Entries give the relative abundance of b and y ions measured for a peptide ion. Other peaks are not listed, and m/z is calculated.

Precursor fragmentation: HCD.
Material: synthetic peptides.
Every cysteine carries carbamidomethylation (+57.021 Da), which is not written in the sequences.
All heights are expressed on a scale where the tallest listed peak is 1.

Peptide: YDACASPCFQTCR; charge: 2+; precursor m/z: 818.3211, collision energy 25
[175.119] 0.020 <y1>
[279.098] 0.110 <b2>
[335.150] 0.030 <y2>
[350.135] 0.100 <b3>
[436.197] 0.090 <y3>
[484.707] 0.040 <y7^2+>
[510.165] 0.090 <b4>
[528.224] 0.030 <y8^2+>
[564.256] 0.080 <y4>
[581.202] 0.090 <b5>
[643.757] 0.070 <y10^2+>
[668.234] 0.110 <b6>
[679.276] 0.090 <y11^2+>
[711.324] 0.050 <y5>
[871.355] 0.040 <y6>
[968.408] 1.000 <y7>
[1055.440] 0.540 <y8>
[1072.386] 0.020 <b9>
[1126.477] 0.310 <y9>
[1200.445] 0.020 <b10>
[1286.507] 0.090 <y10>
[1357.545] 0.030 <y11>
[1472.572] 0.010 <y12>

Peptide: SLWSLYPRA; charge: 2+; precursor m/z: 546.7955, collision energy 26
[201.123] 0.220 <b2>
[246.156] 0.020 <y2>
[343.209] 0.280 <y3>
[387.203] 0.130 <b3>
[446.737] 0.360 <y7^2+>
[474.235] 0.080 <b4>
[506.272] 0.520 <y4>
[587.319] 0.020 <b5>
[619.356] 0.440 <y5>
[706.388] 1.000 <y6>
[892.468] 0.710 <y7>

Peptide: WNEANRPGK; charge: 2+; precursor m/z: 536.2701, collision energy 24
[301.130] 0.460 <b2>
[301.187] 0.240 <y3>
[386.209] 0.090 <y7^2+>
[430.172] 0.270 <b3>
[434.707] 0.030 <b7^2+>
[443.230] 0.440 <y8^2+>
[457.288] 0.100 <y4>
[501.209] 0.080 <b4>
[571.331] 0.290 <y5>
[615.252] 0.020 <b5>
[642.368] 0.620 <y6>
[771.411] 1.000 <y7>
[885.454] 0.470 <y8>
[925.427] 0.070 <b8>

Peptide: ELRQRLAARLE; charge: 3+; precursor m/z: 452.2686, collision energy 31
[148.060] 0.200 <y1>
[342.201] 0.300 <b5^2+>
[414.756] 0.200 <y7^2+>
[469.780] 0.200 <b8^2+>
[478.785] 0.600 <y8^2+>
[488.283] 0.500 <y4>
[559.320] 1.000 <y5>
[672.404] 0.500 <y6>

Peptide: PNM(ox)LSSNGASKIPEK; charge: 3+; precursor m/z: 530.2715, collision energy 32
[147.113] 0.360 <y1>
[212.103] 0.290 <b2>
[276.155] 0.090 <y2>
[307.697] 0.020 <y5^2+>
[351.213] 0.120 <y6^2+>
[359.138] 0.240 <b3>
[373.208] 1.000 <y3>
[386.732] 0.080 <y7^2+>
[415.243] 0.160 <y8^2+>
[472.222] 0.160 <b4>
[486.292] 0.230 <y4>
[515.780] 0.080 <y10^2+>
[552.261] 0.030 <b11^2+>
[559.296] 0.220 <y11^2+>
[608.803] 0.110 <b12^2+>
[614.387] 0.090 <y5>
[615.838] 0.160 <y12^2+>
[646.286] 0.040 <b6>
[689.356] 0.170 <y13^2+>
[701.419] 0.370 <y6>
[721.851] 0.020 <b14^2+>
[746.377] 0.280 <y14^2+>
[760.329] 0.040 <b7>
[772.456] 0.090 <y7>
[817.351] 0.080 <b8>
[829.478] 0.170 <y8>
[888.388] 0.030 <b9>
[943.521] 0.050 <y9>
[975.420] 0.020 <b10>
[1030.553] 0.050 <y10>
[1103.515] 0.040 <b11>
[1117.585] 0.060 <y11>
[1216.599] 0.010 <b12>
[1230.669] 0.020 <y12>

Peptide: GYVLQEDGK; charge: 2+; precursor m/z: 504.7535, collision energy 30
[147.113] 0.020 <y1>
[204.134] 0.140 <y2>
[221.092] 0.680 <b2>
[319.161] 0.140 <y3>
[320.160] 0.290 <b3>
[345.177] 0.040 <y6^2+>
[394.711] 0.040 <y7^2+>
[433.245] 0.020 <b4>
[448.204] 0.220 <y4>
[576.262] 0.380 <y5>
[689.346] 1.000 <y6>
[690.346] 0.250 <b6>
[788.415] 0.620 <y7>

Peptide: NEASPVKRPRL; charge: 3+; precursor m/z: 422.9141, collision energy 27
[244.093] 0.090 <b2>
[315.130] 0.020 <b3>
[433.290] 0.130 <y7^2+>
[476.806] 0.380 <y8^2+>
[512.325] 1.000 <y9^2+>
[576.846] 0.220 <y10^2+>